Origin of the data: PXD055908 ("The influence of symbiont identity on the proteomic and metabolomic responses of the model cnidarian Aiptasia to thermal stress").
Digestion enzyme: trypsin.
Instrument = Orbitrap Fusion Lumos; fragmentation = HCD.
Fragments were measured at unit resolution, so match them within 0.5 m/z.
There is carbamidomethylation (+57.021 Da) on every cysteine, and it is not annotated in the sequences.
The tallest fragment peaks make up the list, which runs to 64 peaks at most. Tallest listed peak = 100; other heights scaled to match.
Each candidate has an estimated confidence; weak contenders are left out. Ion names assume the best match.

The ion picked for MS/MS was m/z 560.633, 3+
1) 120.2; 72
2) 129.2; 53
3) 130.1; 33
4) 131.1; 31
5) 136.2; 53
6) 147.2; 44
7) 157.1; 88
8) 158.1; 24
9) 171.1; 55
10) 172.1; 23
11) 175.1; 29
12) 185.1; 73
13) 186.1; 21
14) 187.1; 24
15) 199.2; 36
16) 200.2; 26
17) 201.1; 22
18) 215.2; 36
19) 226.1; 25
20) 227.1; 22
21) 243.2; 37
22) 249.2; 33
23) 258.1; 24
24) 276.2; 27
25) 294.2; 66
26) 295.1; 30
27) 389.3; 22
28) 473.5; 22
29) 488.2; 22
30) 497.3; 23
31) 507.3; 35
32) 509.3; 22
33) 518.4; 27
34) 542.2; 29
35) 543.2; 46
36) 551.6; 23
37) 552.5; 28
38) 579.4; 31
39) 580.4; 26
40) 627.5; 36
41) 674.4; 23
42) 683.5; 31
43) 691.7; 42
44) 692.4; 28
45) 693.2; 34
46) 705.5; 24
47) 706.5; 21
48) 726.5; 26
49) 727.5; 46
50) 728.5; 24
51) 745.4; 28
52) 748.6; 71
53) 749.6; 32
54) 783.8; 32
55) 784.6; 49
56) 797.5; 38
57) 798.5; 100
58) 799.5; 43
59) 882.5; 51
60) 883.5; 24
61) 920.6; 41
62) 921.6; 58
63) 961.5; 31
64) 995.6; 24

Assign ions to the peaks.
y1 at 147.2 | y2 at 276.2 | y3 at 389.3 | y4 at 518.4 | y6 at 745.4 | y7 at 882.5 | y8 at 995.6 | y10++ at 627.5 | y11++ at 691.7 | y12++ at 748.6 | y13++ at 783.8 | b2 at 185.1 | b7 at 798.5 | y1-H2O at 129.2 | y2-H2O at 258.1 | a2 at 157.1 | b7 13C at 799.5 | y7 13C at 883.5

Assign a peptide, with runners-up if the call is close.
1. IALEEEIHNLELEK (very strong, 99%)